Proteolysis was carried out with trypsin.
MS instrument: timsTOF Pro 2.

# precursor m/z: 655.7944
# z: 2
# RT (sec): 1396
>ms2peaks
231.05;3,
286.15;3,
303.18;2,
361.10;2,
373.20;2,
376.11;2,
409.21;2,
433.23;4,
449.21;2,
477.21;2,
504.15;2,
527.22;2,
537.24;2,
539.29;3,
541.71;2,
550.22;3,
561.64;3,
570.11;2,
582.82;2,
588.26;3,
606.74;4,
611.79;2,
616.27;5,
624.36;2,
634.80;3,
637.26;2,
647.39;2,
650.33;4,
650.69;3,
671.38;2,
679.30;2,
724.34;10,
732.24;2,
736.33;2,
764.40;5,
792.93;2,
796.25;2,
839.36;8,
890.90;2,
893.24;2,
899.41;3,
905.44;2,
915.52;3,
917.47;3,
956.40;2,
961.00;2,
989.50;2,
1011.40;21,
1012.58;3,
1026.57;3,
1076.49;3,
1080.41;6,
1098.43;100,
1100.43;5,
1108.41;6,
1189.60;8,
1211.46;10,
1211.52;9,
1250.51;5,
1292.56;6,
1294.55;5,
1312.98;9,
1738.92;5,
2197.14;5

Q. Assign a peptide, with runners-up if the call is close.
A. VLSGDDEEYQR (confidence 99%)

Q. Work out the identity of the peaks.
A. 286.15: y2-NH3, 303.18: y2, 449.21: y3-NH3, 724.34: y5, 839.36: y6, 1011.40: y8, 1080.41: y9-H2O, 1098.43: y9, 1211.52: y10